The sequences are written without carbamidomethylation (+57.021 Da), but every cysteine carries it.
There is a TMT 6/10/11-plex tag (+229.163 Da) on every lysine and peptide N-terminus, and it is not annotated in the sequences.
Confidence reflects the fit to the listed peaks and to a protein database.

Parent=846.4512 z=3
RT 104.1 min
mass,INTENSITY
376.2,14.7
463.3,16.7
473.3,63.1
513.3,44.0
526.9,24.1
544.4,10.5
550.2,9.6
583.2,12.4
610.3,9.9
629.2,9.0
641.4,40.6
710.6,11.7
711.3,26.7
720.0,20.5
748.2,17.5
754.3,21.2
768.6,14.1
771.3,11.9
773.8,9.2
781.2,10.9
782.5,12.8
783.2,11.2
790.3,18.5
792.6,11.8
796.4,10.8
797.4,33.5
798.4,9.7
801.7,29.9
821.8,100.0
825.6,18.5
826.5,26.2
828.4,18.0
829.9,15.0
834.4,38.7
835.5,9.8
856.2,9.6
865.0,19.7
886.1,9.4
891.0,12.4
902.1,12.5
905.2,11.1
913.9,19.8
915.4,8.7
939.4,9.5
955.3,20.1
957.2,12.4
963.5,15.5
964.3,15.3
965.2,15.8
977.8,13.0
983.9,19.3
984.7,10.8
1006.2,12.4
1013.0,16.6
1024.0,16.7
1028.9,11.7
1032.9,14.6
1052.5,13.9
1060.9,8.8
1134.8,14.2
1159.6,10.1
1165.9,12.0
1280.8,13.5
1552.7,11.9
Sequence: GLLPGGTQVLDGTSGFS[Phospho]PAPK 0.60; alternatively GLLPGGTQVLDGTS[Phospho]GFSPAPK 0.40
Organism: Homo sapiens
Precursor neutral mass: 2536.332 Da
Assigned peaks for the first candidate:
  376.2 y1+
  473.3 y2+
  513.3 b3+
  544.4 y3+
  550.2 y8++
  610.3 b4+
  629.2 y10++
  641.4 y4+
  710.6 y5-H3PO4+
  720.0 b13++
  783.2 b15-H2O++
  797.4 a7+
  825.6 b7+
  955.3 y6+
  1013.0 y18++
  1032.9 b20-H3PO4++ or b19++
  1052.5 b9+
  1159.6 y10-H3PO4+
  1165.9 b10+
  1280.8 b11+

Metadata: The sample was sourced from Homo sapiens. The sample: strain: HEK293T; material: cells; extract: phosphopeptide enrichment (Fe-NTA); fraction: 1. Proteins were cut into peptides with trypsin. Instrument and fragmentation method: Orbitrap Fusion Lumos, CID. Low-resolution MS/MS; allow 0.5 m/z on fragment masses.